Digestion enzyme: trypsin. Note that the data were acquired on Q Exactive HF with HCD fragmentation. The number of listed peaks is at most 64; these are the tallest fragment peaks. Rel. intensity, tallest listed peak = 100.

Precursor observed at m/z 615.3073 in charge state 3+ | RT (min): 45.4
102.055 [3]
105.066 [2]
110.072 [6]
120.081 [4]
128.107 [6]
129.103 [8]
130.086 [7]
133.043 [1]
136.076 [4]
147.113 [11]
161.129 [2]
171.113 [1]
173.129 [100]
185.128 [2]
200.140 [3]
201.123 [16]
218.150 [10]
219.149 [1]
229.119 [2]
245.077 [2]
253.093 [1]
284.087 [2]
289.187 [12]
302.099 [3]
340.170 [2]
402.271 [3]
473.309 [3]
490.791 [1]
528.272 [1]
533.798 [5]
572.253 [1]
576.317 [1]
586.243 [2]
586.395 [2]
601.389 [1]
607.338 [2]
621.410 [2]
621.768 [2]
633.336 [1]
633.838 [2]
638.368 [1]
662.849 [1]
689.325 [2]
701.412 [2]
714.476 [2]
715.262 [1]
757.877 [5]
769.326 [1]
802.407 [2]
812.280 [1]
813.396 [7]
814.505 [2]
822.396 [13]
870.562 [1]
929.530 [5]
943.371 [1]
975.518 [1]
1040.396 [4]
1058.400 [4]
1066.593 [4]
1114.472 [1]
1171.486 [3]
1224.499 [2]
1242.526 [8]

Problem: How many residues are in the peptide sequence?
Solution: Length: 17 residues.

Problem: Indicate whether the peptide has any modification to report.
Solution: Modifications to report: none.

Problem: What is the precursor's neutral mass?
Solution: 1842.900 Da, i.e. (m/z − 1.00728) × 3.

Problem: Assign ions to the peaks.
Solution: 173.13 [a2], 201.12 [b2], 822.40 [y15++], 289.19 [y3], 147.11 [y1], 218.15 [y2], 129.10 [y1-H2O], 813.40 [y15-H2O++], 130.09 [y1-NH3], 110.07 [immonium H], 757.88 [y14++], 929.53 [y9], 533.80 [y10++], 120.08 [immonium F], 1066.59 [y10], 102.06 [immonium E], 200.14 [y2-H2O], 402.27 [y4], 302.10 [int EGD], 473.31 [y5], 284.09 [int EGD-H2O], 229.12 [int DI], 607.34 [y11++], 814.51 [y8], 586.40 [y6], 245.08 [int DE], 185.13 [int IA], 662.85 [y12-H2O++], 253.09 [int HD], 572.25 [b10++]

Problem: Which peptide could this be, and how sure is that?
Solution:
- SIEGDEFHDIDIAIAAK (firm)

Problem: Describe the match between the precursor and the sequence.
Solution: The mass error is +0.1 ppm, as the calculated m/z is 615.3073.

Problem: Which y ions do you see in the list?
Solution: y1, y2, y3, y4, y5, y6, y8, y9, y10, y11, y14 and y15.